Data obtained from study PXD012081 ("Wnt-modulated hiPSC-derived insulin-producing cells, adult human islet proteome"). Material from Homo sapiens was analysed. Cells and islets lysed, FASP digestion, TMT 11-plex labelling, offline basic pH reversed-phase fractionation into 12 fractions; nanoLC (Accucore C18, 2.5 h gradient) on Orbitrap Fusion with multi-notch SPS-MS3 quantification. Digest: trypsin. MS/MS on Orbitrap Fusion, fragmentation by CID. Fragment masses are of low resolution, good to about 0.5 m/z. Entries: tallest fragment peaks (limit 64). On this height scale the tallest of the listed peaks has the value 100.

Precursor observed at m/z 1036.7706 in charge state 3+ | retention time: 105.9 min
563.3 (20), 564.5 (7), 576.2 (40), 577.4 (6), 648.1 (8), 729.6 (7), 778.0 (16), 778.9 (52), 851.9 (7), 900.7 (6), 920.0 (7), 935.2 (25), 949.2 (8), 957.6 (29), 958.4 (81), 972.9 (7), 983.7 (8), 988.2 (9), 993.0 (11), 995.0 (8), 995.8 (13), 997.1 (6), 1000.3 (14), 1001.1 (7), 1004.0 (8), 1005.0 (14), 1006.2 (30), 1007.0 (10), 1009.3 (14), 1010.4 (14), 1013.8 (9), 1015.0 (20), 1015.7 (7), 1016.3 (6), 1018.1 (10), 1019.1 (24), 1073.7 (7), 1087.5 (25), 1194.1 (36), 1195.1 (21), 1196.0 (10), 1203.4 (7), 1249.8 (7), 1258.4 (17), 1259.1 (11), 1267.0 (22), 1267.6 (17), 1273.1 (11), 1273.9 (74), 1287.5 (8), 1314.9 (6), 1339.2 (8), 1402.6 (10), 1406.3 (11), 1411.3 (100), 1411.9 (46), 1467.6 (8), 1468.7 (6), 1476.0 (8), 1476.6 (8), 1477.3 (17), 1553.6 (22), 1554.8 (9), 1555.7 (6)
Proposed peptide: [+229.1629]-AC[+57.0215]DQC[+57.0215]SLGYRDFPDC[+57.0215]VPC[+57.0215]DC[+57.0215]DLR
Assignment confidence: 0.90
Share of listed intensity explained: 45%; Cleavages seen: 8 of 22; From protein: Laminin subunit alpha-1 (LAMA1, P25391); Position in protein: 1073-1095; Neutral mass: 3107.290 Da
Fragment annotation:
563.3: y4
935.2: y7
1406.3: y11
1553.6: y12
1267.0: y20(2+)
576.2: b3
851.9: b12(2+)
958.4: b14(2+)
1087.5: b16(2+)
1273.9: b19(2+)
1411.3: b21(2+)
1467.6: b22(2+)
1016.3: y8-H2O
1194.1: y9 or y19-H2O(2+)
564.5: y4 M+1
577.4: b3 M+1
1554.8: y12 M+1